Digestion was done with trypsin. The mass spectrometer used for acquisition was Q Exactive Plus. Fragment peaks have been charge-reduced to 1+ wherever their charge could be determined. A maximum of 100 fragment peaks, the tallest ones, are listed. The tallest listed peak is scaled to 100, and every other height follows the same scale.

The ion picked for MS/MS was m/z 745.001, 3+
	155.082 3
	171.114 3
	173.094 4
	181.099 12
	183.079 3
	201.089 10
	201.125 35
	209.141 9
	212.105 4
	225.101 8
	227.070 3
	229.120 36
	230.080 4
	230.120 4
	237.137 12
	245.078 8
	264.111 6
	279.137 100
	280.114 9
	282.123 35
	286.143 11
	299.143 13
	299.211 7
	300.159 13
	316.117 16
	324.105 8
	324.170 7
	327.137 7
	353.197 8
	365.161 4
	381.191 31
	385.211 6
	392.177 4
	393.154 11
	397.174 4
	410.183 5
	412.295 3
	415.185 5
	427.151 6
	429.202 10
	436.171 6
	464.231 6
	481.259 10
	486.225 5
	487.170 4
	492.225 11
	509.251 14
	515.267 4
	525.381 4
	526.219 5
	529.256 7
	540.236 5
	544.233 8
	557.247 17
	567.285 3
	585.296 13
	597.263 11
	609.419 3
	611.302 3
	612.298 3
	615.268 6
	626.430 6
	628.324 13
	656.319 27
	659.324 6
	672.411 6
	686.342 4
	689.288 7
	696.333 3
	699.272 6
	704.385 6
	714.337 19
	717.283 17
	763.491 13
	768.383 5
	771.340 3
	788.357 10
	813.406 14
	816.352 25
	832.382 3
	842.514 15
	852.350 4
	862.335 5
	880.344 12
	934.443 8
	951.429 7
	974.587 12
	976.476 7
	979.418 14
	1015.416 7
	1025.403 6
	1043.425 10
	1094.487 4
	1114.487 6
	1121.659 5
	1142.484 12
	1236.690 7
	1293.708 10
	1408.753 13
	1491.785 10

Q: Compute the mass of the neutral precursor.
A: 2231.981 Da, i.e. (m/z − 1.00728) × 3.

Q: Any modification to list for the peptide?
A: Yes. To be listed: carbamidomethylation on C11.

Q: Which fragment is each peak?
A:
y(2): 279.137
y(4): 515.267
y(6): 659.324
y(8): 934.443
y(9): 1094.487
b(2): 229.120
b(3): 300.159
b(4): 429.202
b(5): 544.233
b(7): 714.337
b(8): 813.406
b(9): 976.476
b(5)-H2O: 526.219
b(7)-H2O: 696.333
a(2): 201.125
a(7): 686.342
internal-GSH-H2O: 264.111
internal-GSH: 282.123
internal-DLG: 286.143
internal-AED: 316.117
internal-SHV: 324.170
internal-GSHV: 381.191
internal-DLGV: 385.211
internal-QGSH: 410.183
internal-EDLG: 415.185
internal-C[+57.0215]FQ: 436.171
internal-YYC[+57.0215]: 487.170

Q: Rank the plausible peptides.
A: VEAEDLGVYYC[+57.0215]FQGSHVPY
Certainty: 0.99